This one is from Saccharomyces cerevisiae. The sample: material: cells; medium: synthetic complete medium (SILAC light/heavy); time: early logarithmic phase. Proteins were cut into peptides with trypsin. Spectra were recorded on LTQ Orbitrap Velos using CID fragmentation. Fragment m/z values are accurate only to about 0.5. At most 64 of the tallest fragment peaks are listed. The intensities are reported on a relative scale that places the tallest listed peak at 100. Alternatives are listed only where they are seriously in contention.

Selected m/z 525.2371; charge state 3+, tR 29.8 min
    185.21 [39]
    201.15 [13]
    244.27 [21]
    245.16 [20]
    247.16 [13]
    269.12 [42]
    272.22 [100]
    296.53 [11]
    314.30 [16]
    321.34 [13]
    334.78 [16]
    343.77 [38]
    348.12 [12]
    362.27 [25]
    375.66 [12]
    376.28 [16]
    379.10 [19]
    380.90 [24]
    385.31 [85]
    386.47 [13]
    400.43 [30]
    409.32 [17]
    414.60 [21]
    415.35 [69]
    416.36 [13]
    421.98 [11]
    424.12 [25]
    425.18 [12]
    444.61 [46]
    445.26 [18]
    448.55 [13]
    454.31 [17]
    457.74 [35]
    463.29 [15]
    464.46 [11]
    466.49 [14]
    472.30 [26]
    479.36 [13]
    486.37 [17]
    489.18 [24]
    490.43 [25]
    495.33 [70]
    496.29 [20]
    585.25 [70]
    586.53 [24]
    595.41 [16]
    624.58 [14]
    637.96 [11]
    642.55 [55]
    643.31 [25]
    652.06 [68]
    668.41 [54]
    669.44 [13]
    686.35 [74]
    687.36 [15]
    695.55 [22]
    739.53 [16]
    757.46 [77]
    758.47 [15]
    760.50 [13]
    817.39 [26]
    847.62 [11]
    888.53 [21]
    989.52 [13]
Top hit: HSC(cam)SLTMDEQLSR(+10)
Certainty: 99%
Not ruled out: none
Modified residues: carbamidomethylation on C3 and a heavy SILAC label on R13 | Molecular formula: C55[13C]6H102N16[15N]4O24S2 | Calculated mass: 1572.6900 Da | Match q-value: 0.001 | Source protein: Pleckstrin homology domain protein OPY1 (OPY1, P38271) | Measured neutral mass: 1572.689 Da | Order not shown by the fragments: H1-S4, E9-Q10
Labelled peaks:
    185.21 [39] [y1]
    201.15 [13] [?]
    244.27 [21] [?]
    245.16 [20] [?]
    247.16 [13] [?]
    269.12 [42] [?]
    272.22 [100] [y2]
    296.53 [11] [?]
    314.30 [16] [?]
    321.34 [13] [?]
    334.78 [16] [b6-H2O 2+]
    343.77 [38] [b6 2+]
    348.12 [12] [?]
    362.27 [25] [?]
    375.66 [12] [?]
    376.28 [16] [?]
    379.10 [19] [?]
    380.90 [24] [?]
    385.31 [85] [y3]
    386.47 [13] [y3 isotope]
    400.43 [30] [b7-H2O 2+]
    409.32 [17] [b7 2+]
    414.60 [21] [?]
    415.35 [69] [?]
    416.36 [13] [?]
    421.98 [11] [?]
    424.12 [25] [?]
    425.18 [12] [?]
    444.61 [46] [y7 2+]
    445.26 [18] [?]
    448.55 [13] [?]
    454.31 [17] [?]
    457.74 [35] [b8-H2O 2+]
    463.29 [15] [?]
    464.46 [11] [?]
    466.49 [14] [?]
    472.30 [26] [b4]
    479.36 [13] [?]
    486.37 [17] [?]
    489.18 [24] [?]
    490.43 [25] [?]
    495.33 [70] [y8 2+]
    496.29 [20] [?]
    585.25 [70] [b5]
    586.53 [24] [b10-H2O 2+ or y10-H2O 2+]
    595.41 [16] [b10 2+ or y10 2+]
    624.58 [14] [?]
    637.96 [11] [?]
    642.55 [55] [y5]
    643.31 [25] [?]
    652.06 [68] [b11 2+]
    668.41 [54] [?]
    669.44 [13] [?]
    686.35 [74] [b6]
    687.36 [15] [b6 isotope]
    695.55 [22] [b12 2+]
    739.53 [16] [?]
    757.46 [77] [y6]
    758.47 [15] [y6 isotope]
    760.50 [13] [?]
    817.39 [26] [b7]
    847.62 [11] [?]
    888.53 [21] [y7]
    989.52 [13] [y8]